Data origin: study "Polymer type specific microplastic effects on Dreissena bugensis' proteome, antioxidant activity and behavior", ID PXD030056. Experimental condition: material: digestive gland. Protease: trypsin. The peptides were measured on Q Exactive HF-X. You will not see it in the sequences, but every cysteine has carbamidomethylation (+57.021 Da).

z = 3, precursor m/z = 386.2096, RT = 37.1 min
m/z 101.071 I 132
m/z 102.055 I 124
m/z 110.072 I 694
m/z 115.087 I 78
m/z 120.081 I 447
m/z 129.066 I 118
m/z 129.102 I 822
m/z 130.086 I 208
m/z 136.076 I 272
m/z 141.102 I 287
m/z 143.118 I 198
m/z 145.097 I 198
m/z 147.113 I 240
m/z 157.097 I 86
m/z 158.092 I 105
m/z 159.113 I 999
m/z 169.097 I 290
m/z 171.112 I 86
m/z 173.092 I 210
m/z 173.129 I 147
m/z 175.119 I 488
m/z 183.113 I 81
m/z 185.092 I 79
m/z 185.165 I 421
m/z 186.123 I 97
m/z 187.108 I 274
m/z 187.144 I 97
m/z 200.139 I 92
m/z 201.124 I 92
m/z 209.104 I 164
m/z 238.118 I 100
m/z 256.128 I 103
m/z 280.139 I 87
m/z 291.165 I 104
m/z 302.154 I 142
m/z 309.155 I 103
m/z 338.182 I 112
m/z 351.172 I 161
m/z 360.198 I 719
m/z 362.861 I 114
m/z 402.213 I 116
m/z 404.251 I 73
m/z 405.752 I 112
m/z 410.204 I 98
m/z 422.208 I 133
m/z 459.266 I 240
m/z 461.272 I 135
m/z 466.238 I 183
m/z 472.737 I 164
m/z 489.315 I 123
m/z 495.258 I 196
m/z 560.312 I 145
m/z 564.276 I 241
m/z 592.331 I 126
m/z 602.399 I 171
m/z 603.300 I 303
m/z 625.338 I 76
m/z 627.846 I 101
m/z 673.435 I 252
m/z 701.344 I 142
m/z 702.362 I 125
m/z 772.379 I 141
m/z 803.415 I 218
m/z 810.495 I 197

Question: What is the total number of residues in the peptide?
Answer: The peptide is 11 residues long.

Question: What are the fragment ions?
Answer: 129.102 -> y1-H2O | 110.072 -> immonium H | 185.165 -> a2 | 187.108 -> y2-NH3 | 564.276 -> y5 | 147.113 -> y1 | 130.086 -> y1-NH3 | 472.737 -> y9(2+) | 351.172 -> y6(2+) | 701.344 -> y6 | 772.379 -> y7 | 422.208 -> y8(2+) | 291.165 -> y3 | 186.123 -> y2-H2O | 280.139 -> int(AAH) | 404.251 -> y4

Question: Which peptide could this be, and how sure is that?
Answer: VITAAHCLSGK - 0.99